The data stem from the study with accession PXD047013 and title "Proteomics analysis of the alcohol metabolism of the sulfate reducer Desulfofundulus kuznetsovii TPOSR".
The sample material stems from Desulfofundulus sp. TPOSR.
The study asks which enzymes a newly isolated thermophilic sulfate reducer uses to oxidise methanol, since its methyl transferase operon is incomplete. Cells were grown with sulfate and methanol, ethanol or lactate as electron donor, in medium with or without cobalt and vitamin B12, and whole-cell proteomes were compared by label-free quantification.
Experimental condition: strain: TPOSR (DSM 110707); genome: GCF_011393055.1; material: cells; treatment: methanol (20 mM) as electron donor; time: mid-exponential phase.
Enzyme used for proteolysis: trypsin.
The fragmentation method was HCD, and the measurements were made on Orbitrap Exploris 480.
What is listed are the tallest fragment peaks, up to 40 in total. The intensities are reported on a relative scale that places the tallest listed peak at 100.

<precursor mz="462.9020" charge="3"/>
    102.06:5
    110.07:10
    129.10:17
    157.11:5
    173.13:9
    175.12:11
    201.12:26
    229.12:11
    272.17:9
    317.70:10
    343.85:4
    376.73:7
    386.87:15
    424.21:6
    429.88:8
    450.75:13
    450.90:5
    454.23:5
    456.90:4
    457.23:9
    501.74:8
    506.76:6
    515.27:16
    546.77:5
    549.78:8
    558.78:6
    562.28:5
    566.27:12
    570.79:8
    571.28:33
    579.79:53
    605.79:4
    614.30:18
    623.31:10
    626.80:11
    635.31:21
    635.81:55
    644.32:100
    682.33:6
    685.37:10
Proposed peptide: VEEEHERRFR - confident
Modified residues: none
Calculated mass: 1385.6800 Da
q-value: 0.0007
From protein: Rubrerythrin (SAMN02745219_03239, A0A1M6LTK3)
Location: 114-123
Stretches of unproven order: H5-E6, R7-F9
What each peak is:
- y1, 175.12
- y4²⁺, 317.70
- y6²⁺, 450.75
- y7²⁺, 515.27
- y7³⁺, 343.85
- y8²⁺, 579.79
- y8³⁺, 386.87
- y9²⁺, 644.32
- y9³⁺, 429.88
- b2, 229.12
- y1-H2O, 157.11
- y7-NH3²⁺, 506.76
- y8-H2O²⁺, 570.79
- y8-NH3²⁺, 571.28
- y9-H2O²⁺, 635.31
- y9-NH3²⁺, 635.81
- a2, 201.12
- p-H2O³⁺, 456.90
- p-NH3³⁺, 457.23
- immonium E, 102.06
- immonium H, 110.07